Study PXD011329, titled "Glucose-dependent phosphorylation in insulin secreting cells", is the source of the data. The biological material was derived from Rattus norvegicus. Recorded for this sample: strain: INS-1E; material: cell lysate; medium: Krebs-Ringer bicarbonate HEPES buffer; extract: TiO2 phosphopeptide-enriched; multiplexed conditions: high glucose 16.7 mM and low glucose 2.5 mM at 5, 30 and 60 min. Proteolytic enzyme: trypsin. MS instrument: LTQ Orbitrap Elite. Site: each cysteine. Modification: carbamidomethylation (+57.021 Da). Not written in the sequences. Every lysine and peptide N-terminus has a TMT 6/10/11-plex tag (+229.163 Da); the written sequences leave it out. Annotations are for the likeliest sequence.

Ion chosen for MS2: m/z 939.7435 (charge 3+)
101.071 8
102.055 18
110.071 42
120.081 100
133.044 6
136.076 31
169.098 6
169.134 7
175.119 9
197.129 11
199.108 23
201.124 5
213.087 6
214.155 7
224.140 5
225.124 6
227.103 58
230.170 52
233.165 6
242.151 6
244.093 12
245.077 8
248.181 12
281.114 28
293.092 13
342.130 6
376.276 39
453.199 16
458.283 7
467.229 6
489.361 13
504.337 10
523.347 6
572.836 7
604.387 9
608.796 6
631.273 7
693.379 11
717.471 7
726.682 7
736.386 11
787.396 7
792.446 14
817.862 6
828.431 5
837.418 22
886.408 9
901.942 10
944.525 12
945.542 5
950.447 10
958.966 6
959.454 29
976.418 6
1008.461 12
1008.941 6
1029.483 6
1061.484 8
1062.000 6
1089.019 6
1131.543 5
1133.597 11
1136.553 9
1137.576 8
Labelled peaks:
120.081  immonium F
230.170  intact tag
959.454  b13-H3PO4++
281.114  y2
837.418  b11-H3PO4++
102.055  immonium E
736.386  b9-H3PO4++
901.942  b12-H3PO4++
886.408  b11++
1061.484  b15-H3PO4++
458.283  b2
572.836  b6++
Sequence: VEAKEES[Phospho]EESDEDM[Oxidation]GFGLFD
Assignment confidence: 0.75
Could also be: VEAKEESEES[Phospho]DEDM[Oxidation]GFGLFD (0.10)
The site of the modification is ambiguous.